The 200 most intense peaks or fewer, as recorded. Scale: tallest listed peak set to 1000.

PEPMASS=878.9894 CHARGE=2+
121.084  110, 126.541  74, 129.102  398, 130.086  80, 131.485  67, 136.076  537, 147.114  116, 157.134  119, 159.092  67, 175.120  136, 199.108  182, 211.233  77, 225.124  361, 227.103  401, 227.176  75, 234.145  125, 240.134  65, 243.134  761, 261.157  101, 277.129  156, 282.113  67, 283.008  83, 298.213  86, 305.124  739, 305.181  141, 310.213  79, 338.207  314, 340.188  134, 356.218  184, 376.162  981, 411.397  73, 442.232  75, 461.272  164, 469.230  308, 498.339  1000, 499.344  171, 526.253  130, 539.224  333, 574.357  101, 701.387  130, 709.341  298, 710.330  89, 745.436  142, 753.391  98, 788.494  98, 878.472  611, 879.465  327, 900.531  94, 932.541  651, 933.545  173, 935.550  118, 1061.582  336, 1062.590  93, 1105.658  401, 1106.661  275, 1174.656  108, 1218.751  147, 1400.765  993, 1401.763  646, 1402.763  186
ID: [Carbamyl]-GGFAYLGLFTLLGVTGK (90%)
Chemical formula: C84H129N19O22; Mass error: +4.7 ppm; Intensity explained: 33%; Backbone bonds with an ion: 11 of 16; Precursor neutral mass: 1755.964 Da; Order taken from the database: G1-F3, T10-L11, G13-V14, T15-G16
Assignments: 147.114 y1 +K; 305.181 y3 +TG; 461.272 y5 +GV; 574.357 y6 +L; 788.494 y8 +TL; 935.550 y9 +F; 1105.658 y11 +GL; 1218.751 y12 +L; 305.124 b3 +[Carbamyl]-GGF; 376.162 b4 +A; 539.224 b5 +Y; 709.341 b7 +LG; 129.102 y1-H2O; 130.086 y1-NH3; 277.129 a3; 136.076 Y immonium; 1106.661 y11 13C

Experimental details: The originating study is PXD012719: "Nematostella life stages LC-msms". Sample: Nematostella vectensis. Eggs dejellied with cysteine; lysis in 8 M urea/ammonium bicarbonate, DTT/iodoacetamide, trypsin digestion, C18 StageTip desalting; nanoUHPLC 180-min gradient on 50 cm PepMap C18, Q Exactive Plus, data-dependent top-15 HCD. Peptides were produced with trypsin as the protease. Tandem mass spectra were obtained by HCD.